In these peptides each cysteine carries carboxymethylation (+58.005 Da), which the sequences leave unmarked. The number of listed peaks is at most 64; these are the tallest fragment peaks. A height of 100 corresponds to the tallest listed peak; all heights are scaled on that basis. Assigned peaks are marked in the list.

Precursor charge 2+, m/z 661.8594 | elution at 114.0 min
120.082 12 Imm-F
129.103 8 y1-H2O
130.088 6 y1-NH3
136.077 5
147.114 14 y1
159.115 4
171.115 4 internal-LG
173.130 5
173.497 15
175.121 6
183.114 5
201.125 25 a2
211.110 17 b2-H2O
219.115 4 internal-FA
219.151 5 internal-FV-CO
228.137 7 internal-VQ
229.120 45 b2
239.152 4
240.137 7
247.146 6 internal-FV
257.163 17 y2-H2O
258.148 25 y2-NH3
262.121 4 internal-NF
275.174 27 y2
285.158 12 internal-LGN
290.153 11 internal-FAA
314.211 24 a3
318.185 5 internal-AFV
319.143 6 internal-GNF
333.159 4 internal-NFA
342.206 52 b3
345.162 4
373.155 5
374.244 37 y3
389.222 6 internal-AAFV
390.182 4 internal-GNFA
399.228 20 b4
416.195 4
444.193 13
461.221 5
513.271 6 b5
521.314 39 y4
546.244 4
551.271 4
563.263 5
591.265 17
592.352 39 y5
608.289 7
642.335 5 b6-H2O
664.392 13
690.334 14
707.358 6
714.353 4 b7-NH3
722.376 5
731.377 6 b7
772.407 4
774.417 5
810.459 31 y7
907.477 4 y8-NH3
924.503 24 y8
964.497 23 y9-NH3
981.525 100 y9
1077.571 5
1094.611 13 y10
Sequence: [Formyl]-TVLGNFAAFVQK - 0.90
Modifications: formylation on the N-terminus
Formula: C62H95N15O17
Error: +0.9 ppm
Matched intensity: 81%
Stretches of unproven order: T1-V2, F6-A7

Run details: Organism: Sus scrofa. Sample details: material: small intestinal submucosa; treatment: decellularized (commercial). The digest was prepared with trypsin. Source instrument: Orbitrap Fusion.